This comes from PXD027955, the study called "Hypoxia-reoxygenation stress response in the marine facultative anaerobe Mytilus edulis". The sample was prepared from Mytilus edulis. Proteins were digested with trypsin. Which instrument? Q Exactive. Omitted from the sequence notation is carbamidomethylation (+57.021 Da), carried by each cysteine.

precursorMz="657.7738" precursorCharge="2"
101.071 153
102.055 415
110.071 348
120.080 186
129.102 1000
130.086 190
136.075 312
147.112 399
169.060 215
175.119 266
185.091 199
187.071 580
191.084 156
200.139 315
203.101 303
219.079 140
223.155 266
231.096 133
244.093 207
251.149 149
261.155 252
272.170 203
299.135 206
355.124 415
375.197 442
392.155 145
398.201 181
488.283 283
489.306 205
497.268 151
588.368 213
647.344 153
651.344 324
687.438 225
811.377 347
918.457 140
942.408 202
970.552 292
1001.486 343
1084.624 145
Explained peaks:
129.102 y1-H2O
187.071 b2
375.197 y3
102.055 a1
355.124 b4-H2O
147.112 y1
811.377 y6
651.344 y5
136.075 Y immonium
488.283 y4
261.155 y2
169.060 b2-H2O
244.093 b3
942.408 y7
130.086 y1-NH3
Best hit: EGGEMCYLNNK
Estimated confidence: 99%
Mods: only the fixed ones
Molecular formula: C53H83N15O20S2
Calculated monoisotopic mass: 1313.5380 Da
Share of listed intensity explained: 52%
Cleavages seen: 9 of 10
Protein: SCP2 (MEDL_53388, A0A8S3UEM4)
Order taken from the database: E1-G2